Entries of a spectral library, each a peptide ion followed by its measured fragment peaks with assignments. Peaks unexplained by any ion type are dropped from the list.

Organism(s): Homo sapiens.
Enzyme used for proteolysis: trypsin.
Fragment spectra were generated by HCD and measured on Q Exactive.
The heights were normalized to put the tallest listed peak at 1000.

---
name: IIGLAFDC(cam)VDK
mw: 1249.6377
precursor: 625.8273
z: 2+
ms2:
- [120.0814, 831, "immonium F"]
- [129.1025, 402, "y1-H2O"]
- [130.0869, 209, "y1-NH3"]
- [147.1130, 337, "y1"]
- [199.1810, 1000, "a2"]
- [227.1766, 259, "b2"]
- [242.1505, 61, "internal GLA"]
- [284.1966, 367, "b3"]
- [375.1335, 62, "internal DC(cam)V"]
- [423.1358, 55, "internal FDC(cam)"]
- [521.2366, 248, "y4"]
- [636.2637, 174, "y5"]
- [783.3412, 170, "y6"]
- [854.3755, 293, "y7"]
- [1024.4797, 472, "y9"]
Confidence in the match: 98%